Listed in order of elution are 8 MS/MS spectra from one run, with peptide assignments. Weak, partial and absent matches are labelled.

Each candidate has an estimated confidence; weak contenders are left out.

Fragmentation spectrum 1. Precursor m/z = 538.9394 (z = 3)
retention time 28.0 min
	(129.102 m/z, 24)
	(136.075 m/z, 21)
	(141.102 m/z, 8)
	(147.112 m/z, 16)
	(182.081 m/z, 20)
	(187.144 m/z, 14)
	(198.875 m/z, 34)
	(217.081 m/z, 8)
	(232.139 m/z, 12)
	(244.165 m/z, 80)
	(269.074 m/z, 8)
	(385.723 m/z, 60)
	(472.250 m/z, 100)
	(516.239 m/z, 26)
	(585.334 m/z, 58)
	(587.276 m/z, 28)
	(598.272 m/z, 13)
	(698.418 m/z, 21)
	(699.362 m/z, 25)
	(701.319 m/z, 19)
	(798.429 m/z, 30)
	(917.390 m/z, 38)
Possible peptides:
1) (cam)-KGASDANTDLIGGNPK 0.70
Fragment assignments: 129.102 [y1-H2O], 147.112 [y1], 217.081 [internal TD], 244.165 [y2], 472.250 [y5], 516.239 [b5], 585.334 [y6], 587.276 [b6], 698.418 [y7], 701.319 [b7], 917.390 [b9]

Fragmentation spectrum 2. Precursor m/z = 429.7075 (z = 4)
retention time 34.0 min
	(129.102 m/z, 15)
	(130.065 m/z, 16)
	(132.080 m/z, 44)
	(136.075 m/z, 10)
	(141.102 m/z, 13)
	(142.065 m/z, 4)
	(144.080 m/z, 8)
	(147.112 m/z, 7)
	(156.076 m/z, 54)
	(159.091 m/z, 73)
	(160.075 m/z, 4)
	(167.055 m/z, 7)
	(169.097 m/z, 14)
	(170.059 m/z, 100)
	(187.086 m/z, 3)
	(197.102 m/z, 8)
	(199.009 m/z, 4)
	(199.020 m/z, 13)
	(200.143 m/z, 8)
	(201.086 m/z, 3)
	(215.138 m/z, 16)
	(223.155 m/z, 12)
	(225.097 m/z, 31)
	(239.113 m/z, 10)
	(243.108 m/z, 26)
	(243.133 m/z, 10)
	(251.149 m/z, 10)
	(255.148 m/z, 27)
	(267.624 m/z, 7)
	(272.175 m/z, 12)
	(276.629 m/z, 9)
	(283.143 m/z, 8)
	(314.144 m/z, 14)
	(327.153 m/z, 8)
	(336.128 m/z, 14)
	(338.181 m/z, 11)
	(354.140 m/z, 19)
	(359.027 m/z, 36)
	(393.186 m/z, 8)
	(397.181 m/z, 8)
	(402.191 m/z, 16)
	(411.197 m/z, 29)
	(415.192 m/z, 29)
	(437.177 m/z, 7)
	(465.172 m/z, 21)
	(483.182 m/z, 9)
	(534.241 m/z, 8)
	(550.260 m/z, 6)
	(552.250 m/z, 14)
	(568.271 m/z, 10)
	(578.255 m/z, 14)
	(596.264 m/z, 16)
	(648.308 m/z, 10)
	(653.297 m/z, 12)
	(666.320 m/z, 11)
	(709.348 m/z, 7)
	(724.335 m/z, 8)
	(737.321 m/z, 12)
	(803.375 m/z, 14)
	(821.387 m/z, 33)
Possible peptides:
1) WLEESHIPATHTASH 0.99
Fragment assignments: 141.102 [internal PA-CO], 156.076 [y1], 159.091 [immonium W], 169.097 [internal PA], 215.138 [internal LE-CO], 223.155 [internal HI-CO], 225.097 [y2-H2O], 239.113 [internal TH], 243.108 [y2], 243.133 [internal LE], 251.149 [internal HI], 267.624 [y5-H2O 2+], 272.175 [a2], 276.629 [y5 2+], 314.144 [y3], 327.153 [y6 2+], 336.128 [internal ESH-H2O], 338.181 [internal SHI], 354.140 [internal ESH], 397.181 [y4-H2O], 402.191 [y8-H2O 2+], 411.197 [y8 2+], 415.192 [y4], 483.182 [internal EESH], 534.241 [y5-H2O], 552.250 [y5], 653.297 [y6], 724.335 [y7], 803.375 [y8-H2O], 821.387 [y8]

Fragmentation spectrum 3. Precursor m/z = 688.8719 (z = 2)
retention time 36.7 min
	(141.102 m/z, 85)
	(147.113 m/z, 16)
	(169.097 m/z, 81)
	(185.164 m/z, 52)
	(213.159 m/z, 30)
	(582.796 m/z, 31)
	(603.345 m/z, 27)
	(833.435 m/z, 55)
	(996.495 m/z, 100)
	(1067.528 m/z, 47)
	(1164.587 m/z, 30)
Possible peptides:
1) IVPAYTEQSQIK 0.99
Fragment assignments: 141.102 [internal PA-CO], 147.113 [y1], 169.097 [internal PA], 185.164 [a2], 213.159 [b2], 582.796 [y10 2+], 603.345 [y5], 833.435 [y7], 996.495 [y8], 1067.528 [y9], 1164.587 [y10]

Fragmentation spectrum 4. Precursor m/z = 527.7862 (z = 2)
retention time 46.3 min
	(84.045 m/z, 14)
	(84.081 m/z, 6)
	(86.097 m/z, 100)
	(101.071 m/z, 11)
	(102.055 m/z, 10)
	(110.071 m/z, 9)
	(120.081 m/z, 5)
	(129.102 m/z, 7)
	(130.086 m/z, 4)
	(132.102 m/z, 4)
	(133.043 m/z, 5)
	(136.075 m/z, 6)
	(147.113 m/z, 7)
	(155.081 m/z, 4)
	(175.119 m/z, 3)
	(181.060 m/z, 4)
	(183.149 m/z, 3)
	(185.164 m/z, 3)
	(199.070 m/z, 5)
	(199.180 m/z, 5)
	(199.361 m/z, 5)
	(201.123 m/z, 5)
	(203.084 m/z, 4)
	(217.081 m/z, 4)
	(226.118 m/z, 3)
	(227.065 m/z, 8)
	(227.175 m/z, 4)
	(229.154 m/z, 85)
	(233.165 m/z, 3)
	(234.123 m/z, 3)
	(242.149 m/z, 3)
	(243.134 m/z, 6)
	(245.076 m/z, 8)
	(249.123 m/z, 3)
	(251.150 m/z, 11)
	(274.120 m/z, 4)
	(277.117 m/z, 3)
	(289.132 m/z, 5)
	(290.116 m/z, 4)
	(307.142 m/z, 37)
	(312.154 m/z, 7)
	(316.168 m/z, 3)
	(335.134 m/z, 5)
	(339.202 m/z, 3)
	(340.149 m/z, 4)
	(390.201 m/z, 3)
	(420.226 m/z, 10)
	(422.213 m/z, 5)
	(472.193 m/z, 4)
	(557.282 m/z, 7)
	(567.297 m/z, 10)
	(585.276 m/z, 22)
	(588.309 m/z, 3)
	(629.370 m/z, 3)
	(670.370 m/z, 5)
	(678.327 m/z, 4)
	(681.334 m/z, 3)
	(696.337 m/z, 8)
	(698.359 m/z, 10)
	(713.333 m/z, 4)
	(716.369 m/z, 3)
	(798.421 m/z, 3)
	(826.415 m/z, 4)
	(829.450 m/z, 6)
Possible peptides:
1) LHGNYLQPL 0.99
Fragment assignments: 84.045 [immonium Q-NH3], 86.097 [immonium L/I], 101.071 [immonium Q], 110.071 [immonium H], 132.102 [y1], 136.075 [immonium Y], 226.118 [internal QP], 229.154 [y2], 242.149 [internal LQ], 251.150 [b2], 335.134 [internal GNY], 339.202 [y3-H2O], 422.213 [b4], 472.193 [internal HGNY], 557.282 [a5], 585.276 [b5], 681.334 [b6-NH3], 698.359 [b6], 798.421 [a7], 826.415 [b7]

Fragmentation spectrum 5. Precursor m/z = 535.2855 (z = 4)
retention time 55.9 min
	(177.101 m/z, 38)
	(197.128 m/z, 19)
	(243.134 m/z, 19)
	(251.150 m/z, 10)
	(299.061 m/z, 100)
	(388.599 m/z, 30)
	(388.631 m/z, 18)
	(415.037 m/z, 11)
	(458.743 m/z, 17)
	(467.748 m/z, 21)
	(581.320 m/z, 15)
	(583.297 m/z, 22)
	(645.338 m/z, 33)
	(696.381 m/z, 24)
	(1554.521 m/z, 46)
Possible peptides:
1) GFQHLLHTLNQPNHQLQL 0.90
Fragment assignments: 177.101 [a2], 243.134 [y2-NH3], 251.150 [internal HL], 458.743 [b8-H2O 2+], 467.748 [b8 2+], 581.320 [b10 2+], 583.297 [b5], 645.338 [b11 2+], 696.381 [b6]

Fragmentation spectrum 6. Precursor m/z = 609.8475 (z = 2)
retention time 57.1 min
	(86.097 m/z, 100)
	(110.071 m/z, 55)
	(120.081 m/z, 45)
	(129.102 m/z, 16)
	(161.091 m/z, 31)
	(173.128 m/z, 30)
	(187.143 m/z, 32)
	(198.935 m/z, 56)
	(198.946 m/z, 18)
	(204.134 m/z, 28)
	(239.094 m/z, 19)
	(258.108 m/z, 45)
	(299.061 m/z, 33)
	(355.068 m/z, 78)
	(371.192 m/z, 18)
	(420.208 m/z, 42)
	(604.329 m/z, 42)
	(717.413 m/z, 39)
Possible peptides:
1) TSSIIIALTDGK 0.90
Fragment assignments: 86.097 [immonium L/I], 129.102 [y1-H2O], 161.091 [a2], 204.134 [y2], 258.108 [b3-H2O], 371.192 [b4-H2O], 420.208 [y4], 604.329 [y6], 717.413 [y7]

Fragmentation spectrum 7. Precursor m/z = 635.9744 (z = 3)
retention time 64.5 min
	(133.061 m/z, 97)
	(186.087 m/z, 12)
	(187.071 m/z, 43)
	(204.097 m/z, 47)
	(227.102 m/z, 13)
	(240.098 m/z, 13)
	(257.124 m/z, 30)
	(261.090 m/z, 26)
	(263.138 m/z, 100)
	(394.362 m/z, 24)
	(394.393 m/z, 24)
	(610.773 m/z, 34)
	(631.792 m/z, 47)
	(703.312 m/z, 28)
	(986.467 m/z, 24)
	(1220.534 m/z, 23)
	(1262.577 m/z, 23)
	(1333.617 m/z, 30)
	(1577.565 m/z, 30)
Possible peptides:
1) LPEFGHFASFEAQGALAN 0.90
Fragment assignments: 133.061 [y1], 186.087 [y2-H2O], 187.071 [y2-NH3], 204.097 [y2], 227.102 [internal PE], 257.124 [internal AQG], 631.792 [b11 2+], 986.467 [b9], 1262.577 [b11], 1333.617 [b12]

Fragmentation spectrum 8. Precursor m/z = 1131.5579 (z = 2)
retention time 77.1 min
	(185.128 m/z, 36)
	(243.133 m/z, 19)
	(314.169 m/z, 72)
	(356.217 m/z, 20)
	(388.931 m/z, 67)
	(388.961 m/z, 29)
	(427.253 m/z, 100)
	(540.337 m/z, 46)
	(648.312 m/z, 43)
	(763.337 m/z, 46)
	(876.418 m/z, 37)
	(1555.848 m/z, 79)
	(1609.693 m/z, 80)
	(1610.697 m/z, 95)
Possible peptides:
1) ALELLIPDDC(cam)FVLDNGLC(cam)GK 0.90
Fragment assignments: 185.128 [b2], 243.133 [internal LE], 314.169 [b3], 356.217 [internal LEL], 427.253 [b4], 540.337 [b5], 648.312 [y6], 763.337 [y7], 876.418 [y8], 1609.693 [y14], 1610.697 [y14 M+1]

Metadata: Organism: Bos taurus. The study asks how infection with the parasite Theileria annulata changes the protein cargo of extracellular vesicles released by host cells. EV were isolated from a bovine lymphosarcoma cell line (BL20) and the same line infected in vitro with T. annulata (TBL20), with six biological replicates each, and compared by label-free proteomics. Cells incubated 12 h in RPMI with 20% EV-depleted FCS; EV isolated from supernatant by ultracentrifugation, trypsin-digested; nanoLC-MS/MS on Q Exactive HF with Ultimate 3000; label-free quantification in Progenesis QI, Mascot search. Conditions of this sample: strain: TBL20 (BL20 infected with Theileria annulata Hissar); material: extracellular vesicles from culture supernatant; treatment: Theileria annulata infection; time: 12 hours conditioning; medium: RPMI with 20% EV-depleted fetal calf serum; extract: ultracentrifugation EV pellet, tryptic digest. The enzyme used for digestion was trypsin.